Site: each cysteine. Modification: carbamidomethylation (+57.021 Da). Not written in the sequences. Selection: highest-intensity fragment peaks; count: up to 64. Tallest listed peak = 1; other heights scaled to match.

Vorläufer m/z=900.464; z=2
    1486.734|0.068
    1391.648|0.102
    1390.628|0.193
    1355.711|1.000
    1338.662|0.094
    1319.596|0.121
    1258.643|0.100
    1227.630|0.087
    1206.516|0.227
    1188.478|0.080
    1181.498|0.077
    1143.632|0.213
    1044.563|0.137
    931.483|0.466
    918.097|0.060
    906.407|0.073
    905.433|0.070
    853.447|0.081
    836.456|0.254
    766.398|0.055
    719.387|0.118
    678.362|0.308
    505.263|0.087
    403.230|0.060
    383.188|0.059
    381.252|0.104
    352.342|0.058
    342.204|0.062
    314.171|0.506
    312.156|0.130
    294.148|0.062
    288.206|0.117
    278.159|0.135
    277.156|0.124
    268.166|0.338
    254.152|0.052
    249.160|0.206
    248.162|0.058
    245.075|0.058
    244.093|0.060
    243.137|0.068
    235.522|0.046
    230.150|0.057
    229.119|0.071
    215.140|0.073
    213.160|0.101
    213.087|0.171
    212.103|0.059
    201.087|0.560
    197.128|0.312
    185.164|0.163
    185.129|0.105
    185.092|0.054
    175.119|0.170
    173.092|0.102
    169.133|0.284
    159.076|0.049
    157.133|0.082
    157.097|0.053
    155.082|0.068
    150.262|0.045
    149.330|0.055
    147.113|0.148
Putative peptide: AELMPDVLPDRSEVTK
Estimated confidence: secure
Other possibilities: -
Chemical formula: C77H130N20O27S
Calculated mass: 1798.9135 Da
Share of listed intensity explained: 48%
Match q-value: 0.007
Neutral mass: 1798.913 Da
Explained peaks: 147.11 -> y1+ | 173.09 -> a2+ | 185.09 -> internal PD-CO | 185.16 -> internal VL-CO | 201.09 -> b2+ | 213.09 -> internal PD | 213.16 -> internal VL | 229.12 -> internal EV | 230.15 -> y2-H2O+ | 248.16 -> y2+ | 312.16 -> internal PDV | 314.17 -> b3+ | 678.36 -> y12++ | 931.48 -> y8+ | 1044.56 -> y9+ | 1143.63 -> y10+ | 1258.64 -> y11+ | 1355.71 -> y12+ | 1486.73 -> y13+

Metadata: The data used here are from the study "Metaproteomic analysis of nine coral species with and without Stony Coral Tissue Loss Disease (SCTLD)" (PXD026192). Protease used: trypsin. The instrument in this experiment was Orbitrap Fusion Lumos.